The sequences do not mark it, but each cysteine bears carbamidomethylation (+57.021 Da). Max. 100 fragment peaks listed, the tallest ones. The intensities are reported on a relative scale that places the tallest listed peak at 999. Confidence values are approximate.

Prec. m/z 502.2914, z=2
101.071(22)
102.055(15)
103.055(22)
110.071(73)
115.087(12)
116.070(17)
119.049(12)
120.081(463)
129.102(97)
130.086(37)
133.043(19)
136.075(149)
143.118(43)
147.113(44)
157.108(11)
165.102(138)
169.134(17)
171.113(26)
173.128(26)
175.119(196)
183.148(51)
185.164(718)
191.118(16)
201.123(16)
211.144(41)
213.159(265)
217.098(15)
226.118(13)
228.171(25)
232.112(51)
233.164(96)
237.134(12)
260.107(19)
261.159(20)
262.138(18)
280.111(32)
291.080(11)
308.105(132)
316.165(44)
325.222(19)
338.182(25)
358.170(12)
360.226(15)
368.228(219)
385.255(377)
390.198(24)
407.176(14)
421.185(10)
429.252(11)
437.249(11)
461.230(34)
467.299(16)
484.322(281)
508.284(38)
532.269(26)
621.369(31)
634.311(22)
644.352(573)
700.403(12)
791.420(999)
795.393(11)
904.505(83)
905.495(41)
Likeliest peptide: VLFCVPLR
Estimated confidence: 0.99
Mass error: -0.2 ppm
Cleavages seen: 6 of 7
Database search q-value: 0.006
Source protein: Anp1 protein (DASC09_046970, A0AAV5QSJ7)
Matched peaks:
- y1, 175.119
- y3, 385.255
- y4, 484.322
- y5, 644.352
- y6, 791.420
- y7, 904.505
- b2, 213.159
- b3, 360.226
- y1-H2O, 157.108
- y3-NH3, 368.228
- y4-NH3, 467.299
- a2, 185.164
- internal PL-CO, 183.148
- internal PL, 211.144
- internal CV-CO, 232.112
- internal LF-CO, 233.164
- internal CV, 260.107
- internal LF, 261.159
- internal FC-CO, 280.111
- internal FC, 308.105
- internal FCV, 407.176
- immonium F, 120.081
- immonium C(cam), 133.043

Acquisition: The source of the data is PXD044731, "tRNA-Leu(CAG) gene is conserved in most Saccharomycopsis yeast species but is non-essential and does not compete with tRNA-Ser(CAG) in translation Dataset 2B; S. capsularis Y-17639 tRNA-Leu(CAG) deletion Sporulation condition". The sample was sourced from Saccharomycopsis capsularis. Sample conditions: strain: NRRL Y-17639; genotype: tRNA-Leu(CAG) deletion; material: cells; treatment: sporulation condition; medium: YM agar; time: 24 days at 25 °C. Proteolysis was carried out with trypsin. Acquired on Q Exactive. Fragment peaks have been charge-reduced to 1+ wherever their charge could be determined.